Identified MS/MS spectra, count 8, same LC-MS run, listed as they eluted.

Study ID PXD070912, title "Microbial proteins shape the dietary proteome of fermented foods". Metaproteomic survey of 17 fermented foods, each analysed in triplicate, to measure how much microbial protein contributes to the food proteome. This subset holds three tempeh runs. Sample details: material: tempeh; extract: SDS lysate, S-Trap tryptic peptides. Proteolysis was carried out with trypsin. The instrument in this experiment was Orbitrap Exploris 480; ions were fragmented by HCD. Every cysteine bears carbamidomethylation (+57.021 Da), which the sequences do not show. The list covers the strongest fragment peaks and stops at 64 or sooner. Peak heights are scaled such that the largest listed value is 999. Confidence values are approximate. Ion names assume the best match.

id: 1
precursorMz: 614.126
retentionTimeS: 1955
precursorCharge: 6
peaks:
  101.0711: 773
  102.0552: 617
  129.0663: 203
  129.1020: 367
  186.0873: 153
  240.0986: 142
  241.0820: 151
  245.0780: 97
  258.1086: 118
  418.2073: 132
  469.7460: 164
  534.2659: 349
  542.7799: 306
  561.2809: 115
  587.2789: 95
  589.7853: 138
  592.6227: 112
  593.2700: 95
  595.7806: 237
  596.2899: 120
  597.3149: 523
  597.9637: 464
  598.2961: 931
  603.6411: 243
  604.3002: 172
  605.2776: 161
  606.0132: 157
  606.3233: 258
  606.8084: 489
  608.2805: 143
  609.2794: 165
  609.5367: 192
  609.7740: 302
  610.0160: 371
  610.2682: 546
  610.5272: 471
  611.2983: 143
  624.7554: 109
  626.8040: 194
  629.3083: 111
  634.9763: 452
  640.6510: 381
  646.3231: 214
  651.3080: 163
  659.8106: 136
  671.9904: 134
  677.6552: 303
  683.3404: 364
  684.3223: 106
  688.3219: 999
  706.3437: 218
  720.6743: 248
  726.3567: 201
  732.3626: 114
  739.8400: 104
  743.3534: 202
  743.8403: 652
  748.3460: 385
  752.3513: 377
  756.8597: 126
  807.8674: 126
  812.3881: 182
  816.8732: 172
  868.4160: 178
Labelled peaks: 595.7806 = y10++ | 659.8106 = y11++ +Q | 688.3219 = y12++ +G | 752.3513 = y13++ +Q | 816.8732 = y14++ +E | 469.7460 = b8++ | 534.2659 = b9++ +E | 598.2961 = b10++ +Q | 626.8040 = b11++ +G | 418.2073 = b11+++ | 748.3460 = b13++ +QD | 597.9637 = b16+++ +KPA | 640.6510 = b17+++ +Q | 683.3404 = b18+++ +Q | 726.3567 = b19+++ +E | 743.3534 = y13-H2O++ | 743.8403 = y13-NH3++ | 807.8674 = y14-H2O++ | 589.7853 = b10-NH3++ | 739.8400 = b13-NH3++ | 186.0873 = int(QG) | 240.0986 = int(QE-H2O) | 245.0780 = int(DE) | 258.1086 = int(QE) | 101.0711 = imm. Q | 102.0552 = imm. E
Leading candidate: NRDKPAQQEQGQDKPAQQEQGQDEQEKGKDEL
Confidence: 0.90

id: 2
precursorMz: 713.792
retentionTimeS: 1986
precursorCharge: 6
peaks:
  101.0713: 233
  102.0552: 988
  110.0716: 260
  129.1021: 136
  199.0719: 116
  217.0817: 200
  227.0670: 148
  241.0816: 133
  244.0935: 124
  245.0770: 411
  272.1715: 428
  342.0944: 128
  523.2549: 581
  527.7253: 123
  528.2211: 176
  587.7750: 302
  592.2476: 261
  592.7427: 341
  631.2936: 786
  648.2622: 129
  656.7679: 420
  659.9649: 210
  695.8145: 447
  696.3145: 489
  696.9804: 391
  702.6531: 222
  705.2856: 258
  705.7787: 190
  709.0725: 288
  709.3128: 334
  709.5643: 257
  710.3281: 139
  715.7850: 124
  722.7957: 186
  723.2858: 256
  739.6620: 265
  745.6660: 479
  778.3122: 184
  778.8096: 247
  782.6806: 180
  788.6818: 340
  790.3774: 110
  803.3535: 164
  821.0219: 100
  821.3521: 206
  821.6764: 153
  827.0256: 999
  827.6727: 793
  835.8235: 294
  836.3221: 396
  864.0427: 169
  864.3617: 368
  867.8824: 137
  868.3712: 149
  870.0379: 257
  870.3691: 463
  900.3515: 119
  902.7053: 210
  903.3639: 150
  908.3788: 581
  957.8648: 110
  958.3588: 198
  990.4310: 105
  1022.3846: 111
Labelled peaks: 272.1715 = y2 +PR | 523.2549 = y9++ | 587.7750 = y10++ +E | 631.2936 = y11++ +S | 695.8145 = y12++ +E | 803.3535 = y14++ +SQ | 867.8824 = y15++ +E | 659.9649 = y17+++ +DK | 702.6531 = y18+++ +Q | 745.6660 = y19+++ +E | 788.6818 = y20+++ +E | 827.0256 = y21+++ +D | 870.0379 = y22+++ +E | 908.3788 = y23+++ +D | 527.7253 = b9++ | 592.2476 = b10++ +E | 656.7679 = b11++ +E | 778.3122 = b13++ +DQ | 835.8235 = b14++ +D | 900.3515 = b15++ +E | 957.8648 = b16++ +D | 1022.3846 = b17++ +E | 648.2622 = b11-NH3++ | 705.2856 = b12-H2O++ | 705.7787 = b12-NH3++ | 199.0719 = int(ES-H2O) | 217.0817 = int(ES) | 227.0670 = int(ED-H2O) | 244.0935 = int(DQ) | 245.0770 = int(ED) | 101.0713 = imm. Q | 102.0552 = imm. E | 110.0716 = imm. H | 696.3145 = y12++ 13C | 778.8096 = b13++ 13C | 836.3221 = b14++ 13C | 870.3691 = y22+++ 13C | 958.3588 = b16++ 13C
Leading candidate: HQGKESEEEEEDQDEDEEQDKESQESEGSESQREPR
Confidence: 0.90

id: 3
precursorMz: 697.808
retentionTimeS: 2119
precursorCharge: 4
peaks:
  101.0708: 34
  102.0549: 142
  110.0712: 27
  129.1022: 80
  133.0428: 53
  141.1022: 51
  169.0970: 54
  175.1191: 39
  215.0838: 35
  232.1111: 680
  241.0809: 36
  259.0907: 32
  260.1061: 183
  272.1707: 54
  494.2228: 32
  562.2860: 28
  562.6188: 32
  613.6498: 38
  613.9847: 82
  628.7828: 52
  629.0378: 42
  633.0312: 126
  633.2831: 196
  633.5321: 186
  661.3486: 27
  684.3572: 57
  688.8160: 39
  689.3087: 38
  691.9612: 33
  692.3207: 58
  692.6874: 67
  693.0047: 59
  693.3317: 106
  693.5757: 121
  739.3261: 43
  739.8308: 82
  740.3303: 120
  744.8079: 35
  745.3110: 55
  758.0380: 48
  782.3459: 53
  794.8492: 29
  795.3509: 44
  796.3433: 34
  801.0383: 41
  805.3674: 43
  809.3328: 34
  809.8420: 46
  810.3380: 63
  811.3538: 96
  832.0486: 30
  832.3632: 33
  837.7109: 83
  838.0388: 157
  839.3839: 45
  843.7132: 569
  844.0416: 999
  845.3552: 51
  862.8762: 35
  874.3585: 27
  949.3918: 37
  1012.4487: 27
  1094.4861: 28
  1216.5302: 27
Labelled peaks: 862.8762 = y13++ | 1012.4487 = y16++ +GNK | 782.3459 = y19+++ +GTY | 1216.5302 = y20++ +S | 811.3538 = y20+++ | 843.7132 = y21+++ +P | 633.0312 = y21++++ | 260.1061 = b2 +CV | 874.3585 = b15++ | 129.1022 = y1-H2O | 133.0428 = a1 | 232.1111 = a2 | 102.0549 = imm. E | 110.0712 = imm. H | 633.2831 = y21++++ 13C | 633.5321 = y21++++ 13C2 | 844.0416 = y21+++ 13C
Leading candidate: CVPSGTYGNKHECPCYRDMKNSK
Confidence: 0.90

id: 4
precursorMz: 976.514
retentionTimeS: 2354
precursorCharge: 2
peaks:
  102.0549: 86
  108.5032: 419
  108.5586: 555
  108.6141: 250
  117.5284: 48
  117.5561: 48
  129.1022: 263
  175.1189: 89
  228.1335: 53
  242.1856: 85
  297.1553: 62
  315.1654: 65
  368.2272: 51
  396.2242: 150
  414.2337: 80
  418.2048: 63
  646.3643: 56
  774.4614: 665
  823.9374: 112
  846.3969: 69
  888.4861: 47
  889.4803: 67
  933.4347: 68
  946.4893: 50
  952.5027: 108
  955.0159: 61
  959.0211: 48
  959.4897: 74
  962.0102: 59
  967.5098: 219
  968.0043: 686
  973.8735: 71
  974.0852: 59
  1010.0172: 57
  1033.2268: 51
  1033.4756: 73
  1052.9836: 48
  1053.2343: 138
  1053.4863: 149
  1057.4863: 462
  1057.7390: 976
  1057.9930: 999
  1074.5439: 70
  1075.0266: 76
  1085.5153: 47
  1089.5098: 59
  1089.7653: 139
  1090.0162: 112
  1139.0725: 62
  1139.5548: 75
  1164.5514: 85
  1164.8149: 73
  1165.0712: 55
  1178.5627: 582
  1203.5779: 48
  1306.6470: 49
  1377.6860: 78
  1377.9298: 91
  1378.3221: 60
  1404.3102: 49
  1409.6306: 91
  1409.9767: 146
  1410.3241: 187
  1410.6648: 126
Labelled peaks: 175.1189 = y1 +R | 646.3643 = y5 | 774.4614 = y6 +K | 889.4803 = y7 +D | 418.2048 = b4 | 1178.5627 = b11 | 1306.6470 = b12 +K | 967.5098 = prec-H2O++ | 968.0043 = prec-NH3++ | 102.0549 = imm. E
Leading candidate: SSSRKTISSEDKPFNLR
Confidence: 0.90

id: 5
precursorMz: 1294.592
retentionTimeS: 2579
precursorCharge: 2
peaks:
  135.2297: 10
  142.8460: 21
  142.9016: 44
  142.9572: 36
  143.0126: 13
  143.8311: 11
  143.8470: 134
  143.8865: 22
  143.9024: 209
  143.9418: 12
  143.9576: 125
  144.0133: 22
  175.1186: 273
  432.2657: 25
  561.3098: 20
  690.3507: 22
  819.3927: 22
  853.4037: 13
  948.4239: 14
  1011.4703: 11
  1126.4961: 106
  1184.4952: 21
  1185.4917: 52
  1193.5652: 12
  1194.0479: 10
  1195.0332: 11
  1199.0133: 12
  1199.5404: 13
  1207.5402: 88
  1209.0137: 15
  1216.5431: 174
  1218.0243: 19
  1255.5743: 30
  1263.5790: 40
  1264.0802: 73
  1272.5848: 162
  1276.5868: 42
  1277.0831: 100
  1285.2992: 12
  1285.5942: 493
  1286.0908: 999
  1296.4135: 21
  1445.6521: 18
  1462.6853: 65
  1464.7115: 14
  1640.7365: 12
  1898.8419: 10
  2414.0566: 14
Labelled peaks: 175.1186 = y1 +R | 432.2657 = y3 +TR | 561.3098 = y4 +E | 690.3507 = y5 +E | 819.3927 = y6 +E | 948.4239 = y7 +E | 1462.6853 = y11 | 853.4037 = y13++ +KD | 1193.5652 = y20++ | 1011.4703 = b10 | 1126.4961 = b11 +D | 1640.7365 = b15 | 1898.8419 = b17 +EE | 2414.0566 = b21 | 1207.5402 = b21++ | 1216.5431 = y9-NH3 | 1445.6521 = y11-NH3 | 1199.0133 = b21-NH3++ | 1285.5942 = prec-H2O++ | 1286.0908 = prec-NH3++
Leading candidate: AMGFFTGGNKDQTREEEEETRR
Confidence: 0.90

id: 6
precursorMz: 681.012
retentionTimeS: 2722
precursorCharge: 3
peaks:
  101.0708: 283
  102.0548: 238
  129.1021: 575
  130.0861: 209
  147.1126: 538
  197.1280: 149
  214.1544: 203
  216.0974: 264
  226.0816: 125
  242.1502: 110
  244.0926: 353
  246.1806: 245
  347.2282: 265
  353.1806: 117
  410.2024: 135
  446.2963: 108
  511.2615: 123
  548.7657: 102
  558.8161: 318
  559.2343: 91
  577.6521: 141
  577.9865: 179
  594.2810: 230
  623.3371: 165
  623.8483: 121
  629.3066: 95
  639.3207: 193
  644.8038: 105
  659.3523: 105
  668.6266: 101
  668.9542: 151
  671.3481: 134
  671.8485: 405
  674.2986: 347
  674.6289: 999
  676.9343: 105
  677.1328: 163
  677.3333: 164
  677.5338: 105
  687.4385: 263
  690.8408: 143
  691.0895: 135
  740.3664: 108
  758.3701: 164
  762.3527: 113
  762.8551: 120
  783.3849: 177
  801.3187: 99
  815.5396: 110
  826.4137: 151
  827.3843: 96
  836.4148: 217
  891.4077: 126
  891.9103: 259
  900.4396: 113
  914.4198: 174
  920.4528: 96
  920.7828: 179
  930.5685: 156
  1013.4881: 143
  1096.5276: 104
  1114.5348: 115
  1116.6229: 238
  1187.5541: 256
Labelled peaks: 147.1126 = y1 +K | 1187.5541 = y9 | 594.2810 = y9++ | 644.8038 = y10++ +T | 758.3701 = y12++ +NL | 836.4148 = y14++ +GV | 900.4396 = y15++ +Q | 242.1502 = b2 +QL | 129.1021 = y1-H2O | 130.0861 = y1-NH3 | 353.1806 = b3-NH3 | 410.2024 = b4-NH3 | 101.0708 = a1 | 214.1544 = a2 | 102.0548 = imm. E
Leading candidate: QLQGVNLTPCEKHIM(+15.99)EK
Confidence: 0.90

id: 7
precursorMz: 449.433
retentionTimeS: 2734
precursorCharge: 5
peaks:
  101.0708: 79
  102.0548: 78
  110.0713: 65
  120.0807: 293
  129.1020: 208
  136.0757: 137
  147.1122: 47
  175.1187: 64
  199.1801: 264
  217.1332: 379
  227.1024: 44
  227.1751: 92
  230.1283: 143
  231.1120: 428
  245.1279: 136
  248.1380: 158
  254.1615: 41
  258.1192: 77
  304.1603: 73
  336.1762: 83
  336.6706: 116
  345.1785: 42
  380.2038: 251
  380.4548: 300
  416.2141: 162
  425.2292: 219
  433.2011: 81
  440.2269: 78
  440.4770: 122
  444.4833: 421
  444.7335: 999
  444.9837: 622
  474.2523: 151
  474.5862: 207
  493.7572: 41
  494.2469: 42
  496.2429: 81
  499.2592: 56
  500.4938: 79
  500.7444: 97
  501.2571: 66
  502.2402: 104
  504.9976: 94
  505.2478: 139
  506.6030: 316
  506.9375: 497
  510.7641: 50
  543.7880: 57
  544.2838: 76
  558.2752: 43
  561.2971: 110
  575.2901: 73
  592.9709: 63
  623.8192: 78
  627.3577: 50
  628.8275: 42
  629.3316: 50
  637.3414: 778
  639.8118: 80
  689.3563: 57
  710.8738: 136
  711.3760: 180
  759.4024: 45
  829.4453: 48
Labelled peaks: 147.1122 = y1 +K | 499.2592 = y4 +SHQ | 627.3577 = y5 +K | 493.7572 = y8++ +EMV | 558.2752 = y9++ +E | 639.8118 = y10++ +Y | 502.2402 = y12+++ +PE | 227.1751 = b2 +LL | 129.1020 = y1-H2O | 199.1801 = a2 | 101.0708 = imm. Q | 102.0548 = imm. E | 110.0713 = imm. H | 136.0757 = imm. Y
Leading candidate: LLPEKGTPEYEEMVKSHQK
Confidence: 0.90

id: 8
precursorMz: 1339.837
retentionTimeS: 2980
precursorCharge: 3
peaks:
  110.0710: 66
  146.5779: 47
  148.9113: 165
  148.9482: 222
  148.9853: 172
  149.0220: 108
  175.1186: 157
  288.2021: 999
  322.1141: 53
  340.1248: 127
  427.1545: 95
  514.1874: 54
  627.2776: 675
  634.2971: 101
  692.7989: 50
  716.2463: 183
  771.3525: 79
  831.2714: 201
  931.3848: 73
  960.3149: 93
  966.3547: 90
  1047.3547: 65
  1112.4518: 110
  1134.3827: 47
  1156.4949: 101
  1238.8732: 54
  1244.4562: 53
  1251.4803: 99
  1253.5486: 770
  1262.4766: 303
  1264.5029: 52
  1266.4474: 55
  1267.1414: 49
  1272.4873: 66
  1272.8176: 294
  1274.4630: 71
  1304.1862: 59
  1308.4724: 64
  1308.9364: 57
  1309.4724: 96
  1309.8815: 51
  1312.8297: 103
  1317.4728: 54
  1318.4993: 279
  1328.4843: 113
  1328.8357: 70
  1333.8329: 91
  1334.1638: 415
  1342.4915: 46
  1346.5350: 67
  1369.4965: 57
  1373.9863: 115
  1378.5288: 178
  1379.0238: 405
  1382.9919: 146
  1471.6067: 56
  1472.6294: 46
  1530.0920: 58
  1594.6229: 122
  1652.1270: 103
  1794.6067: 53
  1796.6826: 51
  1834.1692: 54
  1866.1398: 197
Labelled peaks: 175.1186 = y1 +R | 288.2021 = y2 +I | 634.2971 = y5 +CAD | 771.3525 = y6 +H | 931.3848 = y7 +C | 1156.4949 = y9 +PQ | 1253.5486 = y10 +P | 627.2776 = y10++ | 692.7989 = y11++ +M | 1471.6067 = y12 +S | 1112.4518 = y18++ | 1378.5288 = y22++ | 1272.4873 = y32+++ | 340.1248 = b3 +SDH | 427.1545 = b4 +S | 514.1874 = b5 +S | 716.2463 = b7 +SD | 831.2714 = b8 +D | 960.3149 = b9 +E | 1047.3547 = b10 +S | 1134.3827 = b11 +S | 1262.4766 = b12 +K | 1794.6067 = b16 | 1317.4728 = b23++ | 1382.9919 = b24++ +M | 1369.4965 = y22-H2O++ | 322.1141 = b3-H2O | 1244.4562 = b12-H2O | 1342.4915 = b13-NH3 | 1308.9364 = b23-NH3++ | 1373.9863 = b24-H2O++ | 1318.4993 = prec-CH4SO+++ | 1333.8329 = prec-H2O+++ | 1334.1638 = prec-NH3+++ | 110.0710 = imm. H | 1379.0238 = y22++ 13C
Leading candidate: SDHSSSDDESSKPCCDLCM(+15.99)CTASMPPQCHCADIR
Confidence: 0.95